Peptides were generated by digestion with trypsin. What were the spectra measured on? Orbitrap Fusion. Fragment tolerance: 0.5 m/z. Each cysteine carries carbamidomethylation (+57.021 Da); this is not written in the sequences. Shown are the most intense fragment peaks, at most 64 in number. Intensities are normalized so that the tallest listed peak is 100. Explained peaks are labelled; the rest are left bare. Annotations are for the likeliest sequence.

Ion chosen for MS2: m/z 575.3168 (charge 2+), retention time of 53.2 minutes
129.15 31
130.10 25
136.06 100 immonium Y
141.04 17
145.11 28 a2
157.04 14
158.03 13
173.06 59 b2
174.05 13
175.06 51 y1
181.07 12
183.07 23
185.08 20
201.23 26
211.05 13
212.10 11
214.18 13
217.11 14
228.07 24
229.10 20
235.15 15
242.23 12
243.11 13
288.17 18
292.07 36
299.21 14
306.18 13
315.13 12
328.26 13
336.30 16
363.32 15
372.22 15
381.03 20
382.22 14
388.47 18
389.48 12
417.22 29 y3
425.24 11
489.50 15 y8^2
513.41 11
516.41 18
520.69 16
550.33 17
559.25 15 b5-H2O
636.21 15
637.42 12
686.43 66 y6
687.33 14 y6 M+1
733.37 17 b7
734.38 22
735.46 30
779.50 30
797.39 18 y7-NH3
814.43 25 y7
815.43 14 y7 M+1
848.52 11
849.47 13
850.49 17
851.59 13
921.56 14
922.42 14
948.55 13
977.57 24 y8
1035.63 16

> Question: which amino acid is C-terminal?
R (arginine).

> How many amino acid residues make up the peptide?
Length: 10 residues.

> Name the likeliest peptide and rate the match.
TAYQLGVLER
Est. probability: 99%